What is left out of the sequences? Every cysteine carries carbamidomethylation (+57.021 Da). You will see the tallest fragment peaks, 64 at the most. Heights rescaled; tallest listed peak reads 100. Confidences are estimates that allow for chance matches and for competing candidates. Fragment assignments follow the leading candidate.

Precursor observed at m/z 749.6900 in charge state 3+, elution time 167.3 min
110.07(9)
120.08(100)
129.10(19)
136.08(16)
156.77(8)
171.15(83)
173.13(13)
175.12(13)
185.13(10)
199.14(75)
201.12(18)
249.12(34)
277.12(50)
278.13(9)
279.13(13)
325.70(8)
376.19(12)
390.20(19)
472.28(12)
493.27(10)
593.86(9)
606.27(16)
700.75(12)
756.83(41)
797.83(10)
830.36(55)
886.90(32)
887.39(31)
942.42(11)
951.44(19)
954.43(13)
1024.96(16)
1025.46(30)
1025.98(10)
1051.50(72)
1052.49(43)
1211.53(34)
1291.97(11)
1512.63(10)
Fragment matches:
imm F: 120.08
a2: 171.15
b2: 199.14
y8: 1051.50
y13++: 830.36
int. FE: 277.12
y12++: 756.83
y9: 1211.53
int. FE-CO: 249.12
y14++: 886.90
y16++ 13C: 1025.46
y15++: 951.44
int. FEL: 390.20
y16++: 1024.96
y9++: 606.27
y1: 175.12
y7: 954.43
int. VFE: 376.19
y15-H2O++: 942.42
y12: 1512.63
Top candidate: VVFELFSDVCPKTCENFR
Certainty: 0.99
Elemental formula: C100H151N25O30S2; Calculated monoisotopic mass: 2246.0500 Da; Precursor mass error: -0.8 ppm; Intensity explained: 73%; Source protein: Peptidyl-prolyl cis-trans isomerase G (PPIG, Q13427); Residues: 24-41; Organism: Homo sapiens; Precursor neutral mass: 2246.048 Da

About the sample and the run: Sample organism: Homo sapiens. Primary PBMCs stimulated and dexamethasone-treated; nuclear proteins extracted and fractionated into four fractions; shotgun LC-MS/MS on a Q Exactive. Sample conditions: material: peripheral blood mononuclear cells; treatment: inflammatory stimulation plus dexamethasone; extract: nuclear proteins; method: Q Exactive LC-MS/MS. The digestion used trypsin. Acquired with HCD fragmentation.